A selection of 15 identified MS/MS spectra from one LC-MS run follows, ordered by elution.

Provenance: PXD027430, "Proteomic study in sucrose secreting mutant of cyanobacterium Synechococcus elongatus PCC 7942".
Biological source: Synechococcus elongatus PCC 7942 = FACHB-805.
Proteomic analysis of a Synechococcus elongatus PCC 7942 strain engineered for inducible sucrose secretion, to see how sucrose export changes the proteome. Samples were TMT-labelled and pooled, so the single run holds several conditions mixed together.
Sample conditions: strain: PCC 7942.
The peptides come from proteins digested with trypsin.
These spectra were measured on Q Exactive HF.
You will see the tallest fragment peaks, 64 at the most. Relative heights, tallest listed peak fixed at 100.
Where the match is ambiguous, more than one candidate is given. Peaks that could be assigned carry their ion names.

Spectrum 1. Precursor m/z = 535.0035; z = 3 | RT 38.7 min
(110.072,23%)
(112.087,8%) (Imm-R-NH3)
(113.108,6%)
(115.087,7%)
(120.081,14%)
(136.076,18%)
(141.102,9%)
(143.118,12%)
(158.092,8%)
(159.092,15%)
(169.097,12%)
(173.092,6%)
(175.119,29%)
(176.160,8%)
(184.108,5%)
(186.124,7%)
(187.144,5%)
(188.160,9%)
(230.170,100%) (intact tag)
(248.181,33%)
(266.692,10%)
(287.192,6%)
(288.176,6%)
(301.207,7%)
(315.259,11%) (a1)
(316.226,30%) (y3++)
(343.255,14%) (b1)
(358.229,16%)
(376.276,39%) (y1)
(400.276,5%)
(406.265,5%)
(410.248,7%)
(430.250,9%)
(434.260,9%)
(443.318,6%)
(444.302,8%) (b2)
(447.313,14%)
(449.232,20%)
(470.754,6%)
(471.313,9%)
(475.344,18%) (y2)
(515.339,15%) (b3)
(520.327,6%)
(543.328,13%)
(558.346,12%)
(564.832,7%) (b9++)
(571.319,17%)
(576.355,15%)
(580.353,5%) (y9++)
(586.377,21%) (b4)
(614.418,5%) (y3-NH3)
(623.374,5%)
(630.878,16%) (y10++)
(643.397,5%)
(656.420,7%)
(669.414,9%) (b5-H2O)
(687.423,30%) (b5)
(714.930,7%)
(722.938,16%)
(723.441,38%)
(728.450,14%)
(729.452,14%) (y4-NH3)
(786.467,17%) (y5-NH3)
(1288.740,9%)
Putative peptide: (tmt)-LTAATIGDRVK(tmt), secure, 99%
Monoisotopic mass: 1601.9870 Da | From protein: Elongation factor P (efp, Q54760) | Order taken from the database: I6-D8

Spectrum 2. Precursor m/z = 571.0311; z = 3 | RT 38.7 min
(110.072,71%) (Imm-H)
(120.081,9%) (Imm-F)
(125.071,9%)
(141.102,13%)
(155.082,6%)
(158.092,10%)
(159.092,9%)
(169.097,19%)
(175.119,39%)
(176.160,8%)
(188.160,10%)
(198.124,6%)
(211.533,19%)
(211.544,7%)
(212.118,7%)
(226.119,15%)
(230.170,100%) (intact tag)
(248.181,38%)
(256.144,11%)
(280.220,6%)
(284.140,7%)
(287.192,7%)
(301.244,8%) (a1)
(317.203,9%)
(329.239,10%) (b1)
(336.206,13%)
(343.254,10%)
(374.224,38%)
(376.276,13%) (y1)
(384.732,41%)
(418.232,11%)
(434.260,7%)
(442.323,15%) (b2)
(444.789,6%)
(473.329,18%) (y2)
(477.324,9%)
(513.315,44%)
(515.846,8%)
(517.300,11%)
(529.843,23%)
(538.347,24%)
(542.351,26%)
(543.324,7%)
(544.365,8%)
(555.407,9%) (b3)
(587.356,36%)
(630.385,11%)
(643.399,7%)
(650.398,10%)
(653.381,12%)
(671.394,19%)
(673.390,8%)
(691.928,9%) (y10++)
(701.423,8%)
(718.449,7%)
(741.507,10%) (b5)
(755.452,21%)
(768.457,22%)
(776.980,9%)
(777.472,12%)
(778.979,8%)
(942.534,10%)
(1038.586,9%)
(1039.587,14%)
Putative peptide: (tmt)-VILVSHFGRPK(tmt), secure, 99%
Monoisotopic mass: 1710.0710 Da | Order taken from the database: V4-S5, H6-R9

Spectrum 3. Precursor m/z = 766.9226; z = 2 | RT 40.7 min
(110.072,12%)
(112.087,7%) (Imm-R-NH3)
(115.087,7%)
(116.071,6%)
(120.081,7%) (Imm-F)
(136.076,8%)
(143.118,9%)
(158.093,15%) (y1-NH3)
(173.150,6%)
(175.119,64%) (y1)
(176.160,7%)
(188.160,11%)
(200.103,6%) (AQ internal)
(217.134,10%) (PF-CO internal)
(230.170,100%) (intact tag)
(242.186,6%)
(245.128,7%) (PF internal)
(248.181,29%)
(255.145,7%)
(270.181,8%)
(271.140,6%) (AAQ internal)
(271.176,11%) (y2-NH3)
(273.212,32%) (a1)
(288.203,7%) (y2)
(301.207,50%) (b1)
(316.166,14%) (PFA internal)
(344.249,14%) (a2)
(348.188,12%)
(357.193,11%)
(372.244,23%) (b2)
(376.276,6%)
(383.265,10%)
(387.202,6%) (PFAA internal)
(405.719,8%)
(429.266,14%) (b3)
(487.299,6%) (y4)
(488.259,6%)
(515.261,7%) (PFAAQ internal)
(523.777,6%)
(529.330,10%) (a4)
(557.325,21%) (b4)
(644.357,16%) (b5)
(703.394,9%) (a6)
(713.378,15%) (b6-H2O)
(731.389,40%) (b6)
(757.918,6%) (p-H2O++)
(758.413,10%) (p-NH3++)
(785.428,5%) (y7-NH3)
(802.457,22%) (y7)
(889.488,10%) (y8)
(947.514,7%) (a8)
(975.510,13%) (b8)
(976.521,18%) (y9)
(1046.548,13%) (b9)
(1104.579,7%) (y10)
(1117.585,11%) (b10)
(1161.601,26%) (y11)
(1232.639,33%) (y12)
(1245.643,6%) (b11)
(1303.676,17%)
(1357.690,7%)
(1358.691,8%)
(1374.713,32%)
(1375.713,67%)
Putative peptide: (tmt)-AAGQSSPFAAQLR, secure, 99%
Monoisotopic mass: 1531.8310 Da | From protein: Uroporphyrinogen-III synthase (hemD, P42452) | Order taken from the database: P7-F8

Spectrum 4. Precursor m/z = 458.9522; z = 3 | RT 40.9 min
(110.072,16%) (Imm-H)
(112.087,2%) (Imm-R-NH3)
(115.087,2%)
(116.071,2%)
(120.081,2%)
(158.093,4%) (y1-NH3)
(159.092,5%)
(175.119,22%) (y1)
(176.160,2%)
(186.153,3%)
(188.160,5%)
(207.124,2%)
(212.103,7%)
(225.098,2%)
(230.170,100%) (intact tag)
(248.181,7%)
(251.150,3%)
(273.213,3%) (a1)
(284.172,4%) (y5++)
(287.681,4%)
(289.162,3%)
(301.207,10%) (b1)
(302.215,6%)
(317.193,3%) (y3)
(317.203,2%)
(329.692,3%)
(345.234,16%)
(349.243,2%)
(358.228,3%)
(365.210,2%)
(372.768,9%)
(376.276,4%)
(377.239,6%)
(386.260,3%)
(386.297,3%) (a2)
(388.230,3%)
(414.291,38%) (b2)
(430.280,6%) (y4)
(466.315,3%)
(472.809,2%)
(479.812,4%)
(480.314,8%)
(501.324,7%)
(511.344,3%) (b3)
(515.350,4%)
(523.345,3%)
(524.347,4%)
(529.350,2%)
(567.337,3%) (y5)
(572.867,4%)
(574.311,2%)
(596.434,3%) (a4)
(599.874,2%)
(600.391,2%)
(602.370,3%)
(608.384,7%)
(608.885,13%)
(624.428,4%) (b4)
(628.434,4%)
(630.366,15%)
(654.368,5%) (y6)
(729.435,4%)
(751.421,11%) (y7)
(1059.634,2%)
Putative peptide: (tmt)-ALPIPSHLAAR, secure, 99%
Monoisotopic mass: 1373.8346 Da | From protein: ATPase (Synpcc7942_0947, Q31PP2) | Order taken from the database: none

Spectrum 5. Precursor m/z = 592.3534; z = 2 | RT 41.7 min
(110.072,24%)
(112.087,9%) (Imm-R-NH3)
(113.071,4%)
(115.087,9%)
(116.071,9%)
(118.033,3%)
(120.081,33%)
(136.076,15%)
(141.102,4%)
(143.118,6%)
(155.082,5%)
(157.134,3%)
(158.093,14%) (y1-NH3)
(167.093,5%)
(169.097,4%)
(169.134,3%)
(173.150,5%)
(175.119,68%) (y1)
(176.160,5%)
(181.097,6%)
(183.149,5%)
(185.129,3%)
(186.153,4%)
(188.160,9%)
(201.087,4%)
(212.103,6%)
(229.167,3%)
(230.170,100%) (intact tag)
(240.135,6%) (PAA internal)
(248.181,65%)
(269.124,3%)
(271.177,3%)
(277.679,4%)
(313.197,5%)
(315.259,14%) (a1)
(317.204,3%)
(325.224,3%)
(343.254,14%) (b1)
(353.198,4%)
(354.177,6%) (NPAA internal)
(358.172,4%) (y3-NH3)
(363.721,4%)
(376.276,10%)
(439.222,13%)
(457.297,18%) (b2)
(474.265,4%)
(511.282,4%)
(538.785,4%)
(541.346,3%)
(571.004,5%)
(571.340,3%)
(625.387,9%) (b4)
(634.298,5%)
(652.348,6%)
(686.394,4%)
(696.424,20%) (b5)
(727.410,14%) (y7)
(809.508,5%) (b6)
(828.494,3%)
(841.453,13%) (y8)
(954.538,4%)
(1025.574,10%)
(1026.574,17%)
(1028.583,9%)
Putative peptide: (tmt)-INPAAIAER, secure, 99%
Monoisotopic mass: 1182.6924 Da | Order taken from the database: P3-A4, A7-E8

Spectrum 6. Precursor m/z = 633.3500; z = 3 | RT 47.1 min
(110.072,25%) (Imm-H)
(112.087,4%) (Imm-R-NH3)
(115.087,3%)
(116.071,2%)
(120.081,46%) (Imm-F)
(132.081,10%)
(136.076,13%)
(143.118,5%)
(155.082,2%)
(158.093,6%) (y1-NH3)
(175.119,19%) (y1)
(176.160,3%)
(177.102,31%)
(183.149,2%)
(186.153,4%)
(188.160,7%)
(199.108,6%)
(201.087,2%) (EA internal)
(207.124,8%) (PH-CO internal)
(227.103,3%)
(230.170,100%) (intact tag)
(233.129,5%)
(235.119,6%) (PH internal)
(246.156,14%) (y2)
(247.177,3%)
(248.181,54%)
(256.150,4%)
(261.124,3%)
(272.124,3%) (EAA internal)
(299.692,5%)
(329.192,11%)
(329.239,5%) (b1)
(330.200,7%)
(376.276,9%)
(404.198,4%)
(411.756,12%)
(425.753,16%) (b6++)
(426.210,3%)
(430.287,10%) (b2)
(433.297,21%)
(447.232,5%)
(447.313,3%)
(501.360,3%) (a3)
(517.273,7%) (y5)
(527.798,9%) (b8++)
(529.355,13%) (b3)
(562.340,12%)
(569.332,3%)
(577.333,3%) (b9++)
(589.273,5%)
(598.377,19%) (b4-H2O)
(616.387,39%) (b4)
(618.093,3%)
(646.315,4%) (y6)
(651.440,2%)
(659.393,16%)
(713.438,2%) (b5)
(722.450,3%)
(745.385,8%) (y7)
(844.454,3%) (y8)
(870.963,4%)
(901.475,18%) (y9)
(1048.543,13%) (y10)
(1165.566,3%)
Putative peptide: (tmt)-VTVSPHFGVVEAAEAR, secure, 99%
Monoisotopic mass: 1897.0261 Da | Order taken from the database: A12-E14

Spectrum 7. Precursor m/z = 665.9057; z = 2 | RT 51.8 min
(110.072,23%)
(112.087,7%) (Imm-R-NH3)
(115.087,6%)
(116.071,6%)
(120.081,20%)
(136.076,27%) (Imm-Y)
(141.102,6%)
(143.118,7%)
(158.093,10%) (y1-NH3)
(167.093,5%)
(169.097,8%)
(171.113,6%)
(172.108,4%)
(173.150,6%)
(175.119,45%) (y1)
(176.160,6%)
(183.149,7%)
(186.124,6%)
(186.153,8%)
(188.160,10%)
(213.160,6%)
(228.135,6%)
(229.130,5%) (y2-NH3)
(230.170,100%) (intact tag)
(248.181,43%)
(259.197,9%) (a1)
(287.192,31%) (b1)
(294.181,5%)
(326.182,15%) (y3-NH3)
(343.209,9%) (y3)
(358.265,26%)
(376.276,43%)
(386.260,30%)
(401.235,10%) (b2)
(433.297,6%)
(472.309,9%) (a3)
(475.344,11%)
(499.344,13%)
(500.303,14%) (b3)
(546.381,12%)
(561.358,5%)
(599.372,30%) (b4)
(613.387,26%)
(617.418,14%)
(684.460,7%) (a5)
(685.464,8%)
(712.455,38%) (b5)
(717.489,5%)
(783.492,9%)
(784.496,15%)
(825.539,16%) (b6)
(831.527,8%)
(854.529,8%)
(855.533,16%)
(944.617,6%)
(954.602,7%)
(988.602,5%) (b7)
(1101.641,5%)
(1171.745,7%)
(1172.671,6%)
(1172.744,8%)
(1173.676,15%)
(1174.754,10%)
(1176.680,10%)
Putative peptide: (tmt)-GNVVILYPAR, secure, 99%
Monoisotopic mass: 1329.7972 Da | Order taken from the database: P8-A9
Probable second peptide in the scan: (tmt)-GVLNVAAVK(tmt) (2+), giving y1 376.276, b2 386.260, y2 475.344, b3 499.344, y3 546.381, b4 613.387, y4 617.418, b6 783.492, b7 854.529

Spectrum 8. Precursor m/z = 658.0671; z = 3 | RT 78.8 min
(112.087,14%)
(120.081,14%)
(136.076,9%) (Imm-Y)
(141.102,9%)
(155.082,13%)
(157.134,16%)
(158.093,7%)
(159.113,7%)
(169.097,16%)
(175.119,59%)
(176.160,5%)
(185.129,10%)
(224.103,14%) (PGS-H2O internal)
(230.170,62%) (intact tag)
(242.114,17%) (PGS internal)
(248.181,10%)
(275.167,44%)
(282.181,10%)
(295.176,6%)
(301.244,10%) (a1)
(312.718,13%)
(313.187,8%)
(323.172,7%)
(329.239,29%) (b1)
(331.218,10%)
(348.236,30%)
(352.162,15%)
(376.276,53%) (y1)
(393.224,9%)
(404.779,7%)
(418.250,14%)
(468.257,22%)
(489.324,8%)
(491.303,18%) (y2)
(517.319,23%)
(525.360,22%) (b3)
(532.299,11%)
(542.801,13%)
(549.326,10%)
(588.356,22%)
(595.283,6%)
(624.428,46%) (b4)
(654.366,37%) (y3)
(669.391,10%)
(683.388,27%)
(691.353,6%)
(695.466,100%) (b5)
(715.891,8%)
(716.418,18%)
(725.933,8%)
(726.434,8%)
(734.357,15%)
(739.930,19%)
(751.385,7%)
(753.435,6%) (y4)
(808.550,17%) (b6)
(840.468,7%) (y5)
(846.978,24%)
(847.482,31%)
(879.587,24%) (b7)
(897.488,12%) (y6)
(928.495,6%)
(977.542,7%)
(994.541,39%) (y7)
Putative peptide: (tmt)-VPVVAIAVPGSVYDK(tmt), secure, 99%
Monoisotopic mass: 1971.1810 Da | From protein: Glutamine--fructose-6-phosphate aminotransferase [isomerizing] (glmS, Q31QV3) | Order taken from the database: P2-V3

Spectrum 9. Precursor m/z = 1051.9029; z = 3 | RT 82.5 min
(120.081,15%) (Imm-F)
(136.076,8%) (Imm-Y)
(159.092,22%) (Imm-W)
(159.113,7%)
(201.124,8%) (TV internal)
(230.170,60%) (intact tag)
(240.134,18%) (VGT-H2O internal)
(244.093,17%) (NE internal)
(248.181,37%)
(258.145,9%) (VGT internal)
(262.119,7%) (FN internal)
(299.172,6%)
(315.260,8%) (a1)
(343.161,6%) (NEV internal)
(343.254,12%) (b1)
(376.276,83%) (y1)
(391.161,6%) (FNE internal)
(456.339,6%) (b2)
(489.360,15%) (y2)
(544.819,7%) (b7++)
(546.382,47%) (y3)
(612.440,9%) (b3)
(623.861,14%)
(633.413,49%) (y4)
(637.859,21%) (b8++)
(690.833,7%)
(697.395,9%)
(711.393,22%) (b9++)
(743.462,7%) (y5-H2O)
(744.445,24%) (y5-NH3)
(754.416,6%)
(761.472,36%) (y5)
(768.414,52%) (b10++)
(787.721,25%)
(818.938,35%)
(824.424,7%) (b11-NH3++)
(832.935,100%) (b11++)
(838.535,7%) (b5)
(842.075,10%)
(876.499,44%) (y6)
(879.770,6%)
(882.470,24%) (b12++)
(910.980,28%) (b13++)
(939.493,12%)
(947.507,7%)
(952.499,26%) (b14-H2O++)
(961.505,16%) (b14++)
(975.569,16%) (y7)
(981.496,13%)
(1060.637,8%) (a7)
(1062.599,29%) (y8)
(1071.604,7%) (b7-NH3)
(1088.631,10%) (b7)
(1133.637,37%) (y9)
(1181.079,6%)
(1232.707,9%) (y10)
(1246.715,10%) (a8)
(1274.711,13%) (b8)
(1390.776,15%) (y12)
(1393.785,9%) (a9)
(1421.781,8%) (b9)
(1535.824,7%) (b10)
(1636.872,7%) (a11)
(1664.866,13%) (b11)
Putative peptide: (tmt)-ILRPESYWFNEVGTVASVDQSGIK(tmt), secure, 99%
Monoisotopic mass: 3152.6912 Da | From protein: Photosystem I reaction center subunit IV (psaE, Q31NL7) | Order taken from the database: P4-E5, S6-Y7

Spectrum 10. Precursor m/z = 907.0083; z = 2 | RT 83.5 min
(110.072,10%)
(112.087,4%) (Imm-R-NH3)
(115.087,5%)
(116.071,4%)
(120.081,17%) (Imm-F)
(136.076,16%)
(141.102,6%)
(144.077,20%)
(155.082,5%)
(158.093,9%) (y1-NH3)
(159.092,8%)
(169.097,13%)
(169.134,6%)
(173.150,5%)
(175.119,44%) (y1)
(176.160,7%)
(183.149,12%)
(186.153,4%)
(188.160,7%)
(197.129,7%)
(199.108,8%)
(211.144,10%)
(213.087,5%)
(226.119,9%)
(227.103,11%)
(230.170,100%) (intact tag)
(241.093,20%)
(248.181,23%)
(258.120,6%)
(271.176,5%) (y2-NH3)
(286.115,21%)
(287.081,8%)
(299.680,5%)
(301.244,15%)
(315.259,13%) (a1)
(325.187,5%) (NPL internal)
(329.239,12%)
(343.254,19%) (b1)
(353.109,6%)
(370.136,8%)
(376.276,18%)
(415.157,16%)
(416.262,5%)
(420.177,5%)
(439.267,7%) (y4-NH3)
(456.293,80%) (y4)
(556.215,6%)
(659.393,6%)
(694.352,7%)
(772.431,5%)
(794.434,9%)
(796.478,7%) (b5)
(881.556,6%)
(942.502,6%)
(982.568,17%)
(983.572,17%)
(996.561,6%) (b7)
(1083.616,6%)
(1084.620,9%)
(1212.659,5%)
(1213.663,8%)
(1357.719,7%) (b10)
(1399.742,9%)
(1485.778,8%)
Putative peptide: (tmt)-LNPLEAEVFDPALR, probable, 90%
Monoisotopic mass: 1811.9984 Da | From protein: GST N-terminal domain-containing protein (Synpcc7942_0771, Q31Q66) | Order taken from the database: N2-E5, A6-E7, V8-D10, P11-L13

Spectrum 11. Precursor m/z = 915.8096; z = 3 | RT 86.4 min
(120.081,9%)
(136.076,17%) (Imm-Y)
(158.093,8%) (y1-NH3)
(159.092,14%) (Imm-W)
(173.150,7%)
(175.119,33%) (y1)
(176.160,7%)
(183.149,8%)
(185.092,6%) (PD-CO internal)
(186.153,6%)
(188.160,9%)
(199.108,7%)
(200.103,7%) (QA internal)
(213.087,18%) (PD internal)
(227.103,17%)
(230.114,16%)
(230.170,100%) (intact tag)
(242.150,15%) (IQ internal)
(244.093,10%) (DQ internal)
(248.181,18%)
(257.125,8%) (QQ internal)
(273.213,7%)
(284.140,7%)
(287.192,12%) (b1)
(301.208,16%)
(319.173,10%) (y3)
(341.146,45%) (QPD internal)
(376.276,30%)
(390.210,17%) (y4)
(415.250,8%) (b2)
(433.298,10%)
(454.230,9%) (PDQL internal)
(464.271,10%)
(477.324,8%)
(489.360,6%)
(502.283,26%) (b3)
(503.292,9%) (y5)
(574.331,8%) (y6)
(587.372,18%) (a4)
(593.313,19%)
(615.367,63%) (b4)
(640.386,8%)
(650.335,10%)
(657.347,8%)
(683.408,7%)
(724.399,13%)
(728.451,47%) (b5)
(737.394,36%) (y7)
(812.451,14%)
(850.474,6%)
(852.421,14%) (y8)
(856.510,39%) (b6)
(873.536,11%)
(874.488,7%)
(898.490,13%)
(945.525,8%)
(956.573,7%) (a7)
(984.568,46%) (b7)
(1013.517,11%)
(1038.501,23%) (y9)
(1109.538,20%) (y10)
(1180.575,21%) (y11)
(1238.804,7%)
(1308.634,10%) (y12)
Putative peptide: (tmt)-GQSIIQQPDQLQAAWDYAIAGSR, secure, 99%
Monoisotopic mass: 2744.4085 Da | From protein: Formate-dependent phosphoribosylglycinamide formyltransferase (purT, Q31QP9) | Order taken from the database: P8-L11, G21-S22

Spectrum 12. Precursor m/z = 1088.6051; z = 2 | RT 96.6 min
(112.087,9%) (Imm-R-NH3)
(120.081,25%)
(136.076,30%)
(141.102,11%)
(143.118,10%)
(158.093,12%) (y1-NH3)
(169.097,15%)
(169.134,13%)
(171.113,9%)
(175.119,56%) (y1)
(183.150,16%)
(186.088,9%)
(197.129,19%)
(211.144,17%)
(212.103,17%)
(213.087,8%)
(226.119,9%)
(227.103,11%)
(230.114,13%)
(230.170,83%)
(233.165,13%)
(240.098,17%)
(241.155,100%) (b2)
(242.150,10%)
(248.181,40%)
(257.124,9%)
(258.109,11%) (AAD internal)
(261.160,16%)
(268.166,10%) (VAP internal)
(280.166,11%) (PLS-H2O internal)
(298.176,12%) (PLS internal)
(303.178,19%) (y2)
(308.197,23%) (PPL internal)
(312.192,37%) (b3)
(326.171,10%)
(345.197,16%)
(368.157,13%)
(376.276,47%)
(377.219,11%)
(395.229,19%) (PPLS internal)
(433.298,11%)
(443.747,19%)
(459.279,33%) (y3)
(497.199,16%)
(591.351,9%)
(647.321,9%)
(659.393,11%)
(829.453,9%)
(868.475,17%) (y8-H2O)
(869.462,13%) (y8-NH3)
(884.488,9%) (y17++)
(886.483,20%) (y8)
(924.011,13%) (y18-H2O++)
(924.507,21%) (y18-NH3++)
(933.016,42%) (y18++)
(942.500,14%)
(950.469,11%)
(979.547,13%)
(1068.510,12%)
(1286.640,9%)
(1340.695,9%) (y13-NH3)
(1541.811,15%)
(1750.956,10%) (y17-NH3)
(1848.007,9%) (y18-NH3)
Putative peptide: (ac)-VVAPPLSLTLAADLAAGDRQR, probable, 90%
Monoisotopic mass: 2175.2012 Da | From protein: Uncharacterized protein (Synpcc7942_1127, Q31P62) | Order taken from the database: V1-V2, P5-D13, L14-D18

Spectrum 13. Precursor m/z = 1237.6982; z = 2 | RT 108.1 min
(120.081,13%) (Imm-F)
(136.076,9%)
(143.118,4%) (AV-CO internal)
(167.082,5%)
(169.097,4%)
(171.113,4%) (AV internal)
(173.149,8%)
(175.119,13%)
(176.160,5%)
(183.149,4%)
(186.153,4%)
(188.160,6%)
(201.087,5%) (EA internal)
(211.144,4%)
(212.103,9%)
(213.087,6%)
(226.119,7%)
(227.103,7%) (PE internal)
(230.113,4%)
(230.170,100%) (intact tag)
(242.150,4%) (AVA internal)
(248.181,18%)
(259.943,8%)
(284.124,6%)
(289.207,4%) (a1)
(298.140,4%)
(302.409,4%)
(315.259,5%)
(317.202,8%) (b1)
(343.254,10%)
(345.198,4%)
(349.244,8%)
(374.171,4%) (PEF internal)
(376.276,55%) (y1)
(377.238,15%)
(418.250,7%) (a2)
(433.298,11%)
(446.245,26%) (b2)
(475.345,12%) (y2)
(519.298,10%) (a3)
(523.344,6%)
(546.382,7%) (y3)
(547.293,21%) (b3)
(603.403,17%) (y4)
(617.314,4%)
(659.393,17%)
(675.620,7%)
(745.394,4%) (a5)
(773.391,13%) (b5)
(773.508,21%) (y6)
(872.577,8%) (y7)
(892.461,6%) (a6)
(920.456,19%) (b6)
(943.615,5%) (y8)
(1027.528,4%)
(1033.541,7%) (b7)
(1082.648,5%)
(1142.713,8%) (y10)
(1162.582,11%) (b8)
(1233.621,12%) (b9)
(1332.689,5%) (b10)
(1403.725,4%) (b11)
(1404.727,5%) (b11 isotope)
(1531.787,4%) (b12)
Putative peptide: (tmt)-SETPEFIEAVAQAVGLGAVK(tmt), secure, 99%
Monoisotopic mass: 2473.3834 Da | Order taken from the database: P4-E5, G15-L16

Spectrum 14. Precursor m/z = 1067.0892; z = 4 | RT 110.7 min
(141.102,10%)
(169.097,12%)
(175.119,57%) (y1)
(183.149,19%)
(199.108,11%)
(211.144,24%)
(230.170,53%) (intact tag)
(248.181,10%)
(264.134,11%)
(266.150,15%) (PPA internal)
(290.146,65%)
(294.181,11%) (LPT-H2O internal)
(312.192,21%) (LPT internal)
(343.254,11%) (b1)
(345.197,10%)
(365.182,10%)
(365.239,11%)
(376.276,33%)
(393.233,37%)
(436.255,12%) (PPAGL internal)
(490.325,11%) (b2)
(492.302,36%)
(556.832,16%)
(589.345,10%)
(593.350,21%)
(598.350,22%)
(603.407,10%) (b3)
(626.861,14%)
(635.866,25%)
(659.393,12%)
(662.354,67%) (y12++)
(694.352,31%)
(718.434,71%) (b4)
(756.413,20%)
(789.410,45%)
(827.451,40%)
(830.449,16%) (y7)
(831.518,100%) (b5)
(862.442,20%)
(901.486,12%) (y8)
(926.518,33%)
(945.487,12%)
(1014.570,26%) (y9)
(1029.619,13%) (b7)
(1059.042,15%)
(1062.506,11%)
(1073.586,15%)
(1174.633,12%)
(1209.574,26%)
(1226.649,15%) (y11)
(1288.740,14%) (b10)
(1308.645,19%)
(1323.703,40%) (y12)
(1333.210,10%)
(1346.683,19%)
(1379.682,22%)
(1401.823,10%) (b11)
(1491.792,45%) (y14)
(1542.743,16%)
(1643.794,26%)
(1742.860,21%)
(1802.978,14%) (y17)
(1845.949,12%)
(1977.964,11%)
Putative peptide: (tmt)-IFIDLPTTTGLLSPPAGLGSNPAPLTPAPPDLAGTQLQQR, probable, 90%
Monoisotopic mass: 4264.3310 Da | Order taken from the database: P6-T7, T8-G10, L12-A23, P24-T26, P27-A28, P30-D31, G34-Q39
Probable second peptide in the scan: (tmt)-YVTYAVFTGDASILDDR (2+), giving y2 290.146, b2 492.302, b3 593.350, b4 756.413, y7 789.410, b5 827.451, b6 926.518, y10 1062.506, b7 1073.586, b8 1174.633, y11 1209.574, y12 1308.645, b10 1346.683, y13 1379.682, y14 1542.743, y15 1643.794, y16 1742.860, b15 1845.949

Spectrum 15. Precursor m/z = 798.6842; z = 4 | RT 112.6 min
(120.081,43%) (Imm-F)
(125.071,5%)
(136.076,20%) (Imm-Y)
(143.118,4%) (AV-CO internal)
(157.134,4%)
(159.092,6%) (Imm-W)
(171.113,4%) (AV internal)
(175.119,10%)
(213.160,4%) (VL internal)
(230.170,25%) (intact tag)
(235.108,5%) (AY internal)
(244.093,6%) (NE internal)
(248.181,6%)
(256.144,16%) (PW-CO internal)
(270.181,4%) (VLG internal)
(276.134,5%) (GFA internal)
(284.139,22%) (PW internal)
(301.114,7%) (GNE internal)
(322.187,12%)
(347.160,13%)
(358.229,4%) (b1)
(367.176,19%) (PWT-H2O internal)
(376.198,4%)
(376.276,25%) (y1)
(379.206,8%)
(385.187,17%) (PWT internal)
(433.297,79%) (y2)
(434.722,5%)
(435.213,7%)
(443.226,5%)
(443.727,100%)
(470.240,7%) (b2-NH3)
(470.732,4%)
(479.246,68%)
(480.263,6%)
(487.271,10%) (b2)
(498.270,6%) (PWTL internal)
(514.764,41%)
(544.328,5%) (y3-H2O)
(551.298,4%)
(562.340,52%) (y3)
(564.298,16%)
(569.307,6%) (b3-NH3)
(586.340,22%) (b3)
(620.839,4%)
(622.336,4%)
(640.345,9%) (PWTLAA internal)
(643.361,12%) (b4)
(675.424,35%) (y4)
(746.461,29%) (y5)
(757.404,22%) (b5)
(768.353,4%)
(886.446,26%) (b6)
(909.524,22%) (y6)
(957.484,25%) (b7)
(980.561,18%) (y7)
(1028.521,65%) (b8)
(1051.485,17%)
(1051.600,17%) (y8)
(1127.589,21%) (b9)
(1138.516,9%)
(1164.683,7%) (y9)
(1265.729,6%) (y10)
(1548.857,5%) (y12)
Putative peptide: (tmt)-QEVGNEAAVLGFAGAPWTLAAYAIEGK(tmt), secure, 99%
Monoisotopic mass: 3190.7068 Da | From protein: Uroporphyrinogen decarboxylase (hemE, P16891) | Order taken from the database: L10-A15, P16-W17